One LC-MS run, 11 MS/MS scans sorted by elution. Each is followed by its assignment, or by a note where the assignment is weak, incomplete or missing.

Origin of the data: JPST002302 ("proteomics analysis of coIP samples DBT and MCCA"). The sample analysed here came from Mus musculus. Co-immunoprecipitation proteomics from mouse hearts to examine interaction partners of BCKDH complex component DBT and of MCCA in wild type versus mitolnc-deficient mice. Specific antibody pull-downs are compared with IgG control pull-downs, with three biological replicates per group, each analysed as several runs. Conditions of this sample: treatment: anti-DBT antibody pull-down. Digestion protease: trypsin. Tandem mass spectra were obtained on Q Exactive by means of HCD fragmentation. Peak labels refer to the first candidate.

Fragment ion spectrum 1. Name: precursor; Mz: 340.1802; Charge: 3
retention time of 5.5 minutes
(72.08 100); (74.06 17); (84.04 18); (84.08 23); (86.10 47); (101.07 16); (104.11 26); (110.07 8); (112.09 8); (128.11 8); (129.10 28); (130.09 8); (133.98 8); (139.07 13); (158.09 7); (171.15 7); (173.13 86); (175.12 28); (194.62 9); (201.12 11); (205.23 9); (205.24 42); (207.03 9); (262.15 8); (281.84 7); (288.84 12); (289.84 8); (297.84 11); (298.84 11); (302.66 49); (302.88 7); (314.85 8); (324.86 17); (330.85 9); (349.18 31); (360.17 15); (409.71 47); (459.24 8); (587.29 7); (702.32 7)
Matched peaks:
* 175.12 = y1
* 194.62 = y3++
* 302.66 = y5++
* 360.17 = y6++
* 409.71 = y7++
* 459.24 = y8++
* 201.12 = b2
* 158.09 = y1-NH3
* 587.29 = y5-NH3
* 702.32 = y6-NH3
* 74.06 = a1
* 173.13 = a2
* 72.08 = V immonium
* 84.04 = E-H2O immonium
* 112.09 = R-NH3 immonium
Putative IDs:
* TVVDSEGRR [99%]

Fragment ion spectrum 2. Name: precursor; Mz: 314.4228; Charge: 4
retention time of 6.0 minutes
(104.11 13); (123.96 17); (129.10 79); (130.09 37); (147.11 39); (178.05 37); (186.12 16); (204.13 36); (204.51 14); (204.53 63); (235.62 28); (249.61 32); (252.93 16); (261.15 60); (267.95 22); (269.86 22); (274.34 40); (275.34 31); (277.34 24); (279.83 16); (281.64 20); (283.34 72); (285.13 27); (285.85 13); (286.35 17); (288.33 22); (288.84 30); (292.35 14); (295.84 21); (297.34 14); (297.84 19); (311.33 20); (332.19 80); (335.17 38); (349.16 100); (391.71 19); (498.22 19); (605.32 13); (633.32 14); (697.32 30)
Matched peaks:
* 147.11 = y1
* 204.13 = y2
* 261.15 = y3
* 332.19 = y4
* 498.22 = b4
* 249.61 = b4++
* 285.13 = b5++
* 697.32 = b7
* 349.16 = b7++
* 129.10 = y1-H2O
* 130.09 = y1-NH3
* 186.12 = y2-H2O
* 633.32 = b7-CH4SO
Putative IDs:
* RM[Oxidation]GHAGAIIAGGK [99%]

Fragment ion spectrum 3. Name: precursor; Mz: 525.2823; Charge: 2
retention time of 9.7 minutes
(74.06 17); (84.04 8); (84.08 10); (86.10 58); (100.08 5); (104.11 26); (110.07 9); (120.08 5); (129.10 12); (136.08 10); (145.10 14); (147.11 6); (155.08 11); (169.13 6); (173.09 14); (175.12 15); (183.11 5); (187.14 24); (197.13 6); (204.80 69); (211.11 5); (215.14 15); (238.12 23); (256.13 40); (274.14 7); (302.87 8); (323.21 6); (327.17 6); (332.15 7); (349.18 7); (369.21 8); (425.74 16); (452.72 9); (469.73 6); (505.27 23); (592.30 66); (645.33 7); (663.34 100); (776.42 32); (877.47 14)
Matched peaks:
* 175.12 = y1
* 349.18 = y3
* 592.30 = y5
* 663.34 = y6
* 776.42 = y7
* 877.47 = y8
* 173.09 = b2
* 274.14 = b3
* 332.15 = y3-NH3
* 645.33 = y6-H2O
* 155.08 = b2-H2O
* 256.13 = b3-H2O
* 369.21 = b4-H2O
* 145.10 = a2
* 187.14 = TL-CO internal
* 197.13 = TL-H2O internal
* 215.14 = TL internal
* 74.06 = T immonium
* 84.08 = K-NH3 immonium
* 86.10 = L/I immonium
Putative IDs:
* ATTLADKSSR [75%]

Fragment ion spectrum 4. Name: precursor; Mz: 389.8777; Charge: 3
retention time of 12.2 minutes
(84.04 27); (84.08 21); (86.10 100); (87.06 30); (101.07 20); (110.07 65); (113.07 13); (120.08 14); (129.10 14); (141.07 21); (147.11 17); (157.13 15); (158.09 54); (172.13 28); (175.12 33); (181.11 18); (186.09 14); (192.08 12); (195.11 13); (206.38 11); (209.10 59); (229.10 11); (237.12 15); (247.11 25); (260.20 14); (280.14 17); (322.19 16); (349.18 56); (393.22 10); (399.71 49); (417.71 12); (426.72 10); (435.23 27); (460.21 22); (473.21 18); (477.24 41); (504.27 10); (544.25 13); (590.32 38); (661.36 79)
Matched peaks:
* 175.12 = y1
* 349.18 = y3
* 477.24 = y4
* 590.32 = y5
* 661.36 = y6
* 399.71 = y7++
* 435.23 = y8++
* 186.09 = b2
* 460.21 = y4-NH3
* 426.72 = y8-NH3++
* 87.06 = a1
* 158.09 = a2
* 181.11 = AH-CO internal
* 209.10 = AH internal
* 280.14 = AHA internal
* 322.19 = LAH internal
* 393.22 = ALAH internal
* 84.04 = Q-NH3 immonium
* 86.10 = L/I immonium
* 101.07 = Q immonium
* 110.07 = H immonium
Putative IDs:
* NALAHALQSSR [99%]

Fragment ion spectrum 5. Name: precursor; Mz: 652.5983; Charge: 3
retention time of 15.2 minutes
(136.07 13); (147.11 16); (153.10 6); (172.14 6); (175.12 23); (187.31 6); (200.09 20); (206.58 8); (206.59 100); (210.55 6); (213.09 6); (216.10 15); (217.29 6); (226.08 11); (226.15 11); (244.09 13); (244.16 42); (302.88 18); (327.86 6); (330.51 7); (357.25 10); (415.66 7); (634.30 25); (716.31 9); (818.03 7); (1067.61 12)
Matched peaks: -
Putative IDs: no reliable match

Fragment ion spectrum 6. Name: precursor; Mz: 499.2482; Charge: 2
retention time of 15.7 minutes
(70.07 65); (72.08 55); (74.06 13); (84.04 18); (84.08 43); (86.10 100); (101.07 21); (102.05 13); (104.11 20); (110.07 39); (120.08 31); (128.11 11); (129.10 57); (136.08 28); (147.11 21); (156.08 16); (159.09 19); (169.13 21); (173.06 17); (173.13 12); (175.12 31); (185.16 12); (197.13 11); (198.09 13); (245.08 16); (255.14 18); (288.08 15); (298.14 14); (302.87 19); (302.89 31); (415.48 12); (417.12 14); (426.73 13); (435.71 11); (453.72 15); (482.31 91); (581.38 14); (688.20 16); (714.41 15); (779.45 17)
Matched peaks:
* 175.12 = y1
* 482.31 = y4
* 581.38 = y5
* 173.06 = b2
* 288.08 = b3
* 417.12 = b4
* 255.14 = y2-NH3
* 169.13 = VP-CO internal
* 197.13 = VP internal
* 245.08 = DE internal
* 70.07 = P immonium
* 72.08 = V immonium
* 84.04 = E-H2O immonium
* 86.10 = L/I immonium
* 102.05 = E immonium
Putative IDs:
* DGDEVPLPR [75%]

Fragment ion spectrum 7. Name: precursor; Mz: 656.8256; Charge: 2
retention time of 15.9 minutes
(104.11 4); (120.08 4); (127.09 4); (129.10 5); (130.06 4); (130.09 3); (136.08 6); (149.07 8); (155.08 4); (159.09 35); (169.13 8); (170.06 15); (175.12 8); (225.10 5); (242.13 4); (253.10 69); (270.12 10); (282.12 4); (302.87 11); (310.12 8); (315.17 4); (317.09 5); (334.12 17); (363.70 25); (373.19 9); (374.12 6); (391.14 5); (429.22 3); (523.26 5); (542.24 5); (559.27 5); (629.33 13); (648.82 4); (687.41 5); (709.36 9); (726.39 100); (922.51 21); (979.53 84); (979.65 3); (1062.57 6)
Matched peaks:
* 175.12 = y1
* 629.33 = y6
* 315.17 = y6++
* 726.39 = y7
* 363.70 = y7++
* 922.51 = y9
* 979.53 = y10
* 334.12 = b2
* 391.14 = b3
* 709.36 = y7-NH3
* 1062.57 = y11-CH4SO
* 270.12 = b2-CH4SO
* 523.26 = b5-CH4SO
* 127.09 = GP-CO internal
* 155.08 = GP internal
* 159.09 = W immonium
Putative IDs:
* WM[Oxidation]GPVPPTANAR [90%]

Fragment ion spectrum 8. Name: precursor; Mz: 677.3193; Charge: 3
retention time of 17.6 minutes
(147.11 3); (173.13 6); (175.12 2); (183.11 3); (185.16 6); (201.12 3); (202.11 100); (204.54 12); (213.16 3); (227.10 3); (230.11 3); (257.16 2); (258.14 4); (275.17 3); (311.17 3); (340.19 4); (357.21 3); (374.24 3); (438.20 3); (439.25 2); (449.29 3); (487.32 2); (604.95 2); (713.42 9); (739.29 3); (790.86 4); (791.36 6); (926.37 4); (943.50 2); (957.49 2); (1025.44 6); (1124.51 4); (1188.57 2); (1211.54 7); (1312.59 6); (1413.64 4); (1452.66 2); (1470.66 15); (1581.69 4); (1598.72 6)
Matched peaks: -
Putative IDs: no peptide assigned
Several fragments fit a peptide of similar m/z: VLVHPPQDGEDEPELVQK, charge 3, m/z 677.01; its peaks: y1 147.11, b2 213.16, y2 275.17, y3 374.24, b4 449.29, y4 487.32, y6 713.42, b9 943.50, y8 957.49

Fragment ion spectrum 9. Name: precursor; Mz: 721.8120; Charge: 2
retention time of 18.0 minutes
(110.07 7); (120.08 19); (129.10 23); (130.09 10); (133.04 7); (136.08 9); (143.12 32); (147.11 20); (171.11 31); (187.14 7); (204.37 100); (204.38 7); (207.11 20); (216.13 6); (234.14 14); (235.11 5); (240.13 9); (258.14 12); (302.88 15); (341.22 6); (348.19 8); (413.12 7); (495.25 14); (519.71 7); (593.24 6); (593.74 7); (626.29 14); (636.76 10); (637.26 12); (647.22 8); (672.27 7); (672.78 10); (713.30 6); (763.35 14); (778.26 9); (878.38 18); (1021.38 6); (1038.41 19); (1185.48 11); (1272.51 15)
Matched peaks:
* 147.11 = y1
* 234.14 = y2
* 348.19 = y3
* 495.25 = y4
* 626.29 = y5
* 763.35 = y6
* 878.38 = y7
* 1038.41 = y8
* 519.71 = y8++
* 1185.48 = y9
* 593.24 = y9++
* 1272.51 = y10
* 636.76 = y10++
* 672.27 = y11++
* 171.11 = b2
* 258.14 = b3
* 129.10 = y1-H2O
* 130.09 = y1-NH3
* 216.13 = y2-H2O
* 1021.38 = y8-NH3
* 240.13 = b3-H2O
* 143.12 = a2
* 713.30 = p-NH3++
* 207.11 = SF-CO internal
* 235.11 = SF internal
* 413.12 = C[Carbamidomethyl]DH internal
* 110.07 = H immonium
* 120.08 = F immonium
* 133.04 = C(cam) immonium
* 593.74 = y9++ 13C
* 637.26 = y10++ 13C
* 672.78 = y11++ 13C
Putative IDs:
* VASFC[Carbamidomethyl]DHMFNSK [99%]

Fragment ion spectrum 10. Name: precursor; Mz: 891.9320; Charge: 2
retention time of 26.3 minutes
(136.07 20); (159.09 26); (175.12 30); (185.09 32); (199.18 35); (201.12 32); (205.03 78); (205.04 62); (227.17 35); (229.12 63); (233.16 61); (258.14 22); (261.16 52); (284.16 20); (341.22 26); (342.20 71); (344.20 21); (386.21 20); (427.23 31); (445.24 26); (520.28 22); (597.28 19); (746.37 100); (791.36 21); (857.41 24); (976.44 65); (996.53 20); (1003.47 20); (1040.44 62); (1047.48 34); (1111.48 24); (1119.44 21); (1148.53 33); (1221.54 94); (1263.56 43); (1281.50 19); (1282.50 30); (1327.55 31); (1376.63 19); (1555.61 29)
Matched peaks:
* 520.28 = y4
* 746.37 = y6
* 1003.47 = y8
* 1221.54 = y10
* 261.16 = b2
* 258.14 = y2-H2O
* 857.41 = y7-NH3
* 344.20 = b3-H2O
* 445.24 = b4-H2O
* 1376.63 = b12-H2O
* 233.16 = a2
Putative IDs:
* FLTTVSMEQPEMLEK [90%]

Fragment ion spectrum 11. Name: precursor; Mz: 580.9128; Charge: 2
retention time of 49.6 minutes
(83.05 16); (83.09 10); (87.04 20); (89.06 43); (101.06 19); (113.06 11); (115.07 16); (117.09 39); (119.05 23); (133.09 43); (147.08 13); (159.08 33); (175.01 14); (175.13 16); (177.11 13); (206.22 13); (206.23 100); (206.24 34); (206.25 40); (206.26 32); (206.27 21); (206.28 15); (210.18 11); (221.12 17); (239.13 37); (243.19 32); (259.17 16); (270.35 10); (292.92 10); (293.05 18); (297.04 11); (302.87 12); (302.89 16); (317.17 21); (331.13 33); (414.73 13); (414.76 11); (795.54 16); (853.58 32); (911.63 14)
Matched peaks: -
Putative IDs: unidentified